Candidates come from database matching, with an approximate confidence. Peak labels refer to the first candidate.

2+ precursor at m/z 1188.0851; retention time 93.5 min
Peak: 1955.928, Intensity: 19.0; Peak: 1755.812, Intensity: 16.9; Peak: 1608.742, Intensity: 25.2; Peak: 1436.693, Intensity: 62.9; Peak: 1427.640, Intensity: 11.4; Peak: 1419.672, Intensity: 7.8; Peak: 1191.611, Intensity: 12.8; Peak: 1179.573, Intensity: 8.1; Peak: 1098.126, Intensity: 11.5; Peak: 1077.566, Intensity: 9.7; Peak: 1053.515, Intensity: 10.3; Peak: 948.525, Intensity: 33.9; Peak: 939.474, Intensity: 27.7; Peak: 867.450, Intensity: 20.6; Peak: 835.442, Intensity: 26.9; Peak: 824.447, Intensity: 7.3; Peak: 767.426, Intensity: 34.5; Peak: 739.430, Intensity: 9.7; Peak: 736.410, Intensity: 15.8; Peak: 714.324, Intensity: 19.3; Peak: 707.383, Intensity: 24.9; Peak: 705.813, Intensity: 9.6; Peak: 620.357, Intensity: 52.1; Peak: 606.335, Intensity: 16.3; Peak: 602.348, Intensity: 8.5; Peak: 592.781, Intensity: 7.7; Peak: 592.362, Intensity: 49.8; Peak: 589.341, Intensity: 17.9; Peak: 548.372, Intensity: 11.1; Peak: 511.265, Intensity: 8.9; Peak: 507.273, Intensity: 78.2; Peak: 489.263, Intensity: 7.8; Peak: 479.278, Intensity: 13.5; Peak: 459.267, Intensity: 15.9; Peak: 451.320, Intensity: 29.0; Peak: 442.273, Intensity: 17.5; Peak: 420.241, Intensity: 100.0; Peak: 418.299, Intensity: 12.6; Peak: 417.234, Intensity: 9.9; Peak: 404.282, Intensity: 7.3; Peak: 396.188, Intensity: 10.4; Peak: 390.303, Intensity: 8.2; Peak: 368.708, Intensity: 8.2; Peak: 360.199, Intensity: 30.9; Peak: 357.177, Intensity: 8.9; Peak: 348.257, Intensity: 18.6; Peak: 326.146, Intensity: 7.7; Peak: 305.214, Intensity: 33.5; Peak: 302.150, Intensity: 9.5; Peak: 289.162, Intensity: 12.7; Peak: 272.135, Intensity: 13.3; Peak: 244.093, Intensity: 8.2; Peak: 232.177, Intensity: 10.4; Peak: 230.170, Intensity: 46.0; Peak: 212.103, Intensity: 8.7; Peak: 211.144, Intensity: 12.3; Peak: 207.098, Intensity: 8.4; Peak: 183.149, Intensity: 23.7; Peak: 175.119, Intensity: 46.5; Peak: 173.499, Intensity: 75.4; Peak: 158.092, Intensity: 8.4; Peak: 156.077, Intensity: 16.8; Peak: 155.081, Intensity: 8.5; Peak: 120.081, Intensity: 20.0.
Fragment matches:
m/z 175.119: y1 +R
m/z 289.162: y2 +N
m/z 360.199: y3 +A
m/z 459.267: y4 +V
m/z 606.335: y5 +F
m/z 707.383: y6 +T
m/z 835.442: y7 +Q
m/z 948.525: y8 +L
m/z 1077.566: y9 +E
m/z 1191.611: y10 +N
m/z 1436.693: y12 +NM
m/z 1608.742: y14 +GD
m/z 1755.812: y15 +F
m/z 1955.928: y17 +SI
m/z 420.241: b1 +[TMTpro]-D
m/z 507.273: b2 +S
m/z 620.357: b3 +I
m/z 767.426: b4 +F
m/z 824.447: b5 +G
m/z 939.474: b6 +D
m/z 1053.515: b7 +N
m/z 1427.640: b10 +MNE
m/z 158.092: y1-NH3
m/z 272.135: y2-NH3
m/z 1419.672: y12-NH3
m/z 489.263: b2-H2O
m/z 602.348: b3-H2O
m/z 479.278: a2
m/z 592.362: a3
m/z 739.430: a4
m/z 1179.573: prec-NH3++
m/z 244.093: int(NE)
m/z 357.177: int(NEL)
m/z 120.081: immonium F
m/z 305.214: whole tag
Peptide: [TMTpro]-DSIFGDNMNELQTFVANR
Chance of being right: 0.99
PTMs: a TMTpro tag on the N-terminus
Formula: C96[13C]7H160N26[15N]2O34S
Calculated mass: 2374.1548 Da
Mass error: +0.4 ppm
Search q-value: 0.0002
Organism: Rattus norvegicus
Order not shown by the fragments: none

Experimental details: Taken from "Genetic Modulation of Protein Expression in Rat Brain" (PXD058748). Species of origin: Rattus norvegicus. For digestion, trypsin was used. Fragmentation by HCD; spectra measured on Orbitrap Fusion.